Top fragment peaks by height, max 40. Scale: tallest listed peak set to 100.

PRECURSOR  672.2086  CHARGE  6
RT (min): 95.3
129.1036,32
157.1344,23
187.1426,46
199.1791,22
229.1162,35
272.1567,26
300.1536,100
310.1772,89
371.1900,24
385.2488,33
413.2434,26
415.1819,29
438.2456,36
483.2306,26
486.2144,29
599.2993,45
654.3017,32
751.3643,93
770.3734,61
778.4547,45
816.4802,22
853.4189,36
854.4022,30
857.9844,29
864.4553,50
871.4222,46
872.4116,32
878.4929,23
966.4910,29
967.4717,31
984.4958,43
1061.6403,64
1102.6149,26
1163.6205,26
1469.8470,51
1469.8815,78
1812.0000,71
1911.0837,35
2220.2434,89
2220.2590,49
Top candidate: KEGNANGVTLLDALDAILPPSRPTDKPLRLPLQDVYK
ID confidence: uncertain
Other possibilities: none in contention
Measured neutral mass: 4027.208 Da
Marked peaks:
129.1036	y1-H2O
300.1536	internal LDA
310.1772	y2
371.1900	internal ALDA
415.1819	internal DALD
438.2456	internal PPSR
770.3734	b8
778.4547	y20 3+
853.4189	b9-H2O
854.4022	b9-NH3
871.4222	b9
966.4910	b10-H2O
967.4717	b10-NH3
984.4958	b10
1163.6205	b23-NH3 2+
1469.8815	y12
2220.2434	y19

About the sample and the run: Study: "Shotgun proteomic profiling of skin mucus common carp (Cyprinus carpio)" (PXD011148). Sample organism: Cyprinus carpio. Sample details: material: skin mucus; treatment: non-exposed control; group: non-exposed control. The peptides result from digestion with trypsin. Instrument = TripleTOF 5600.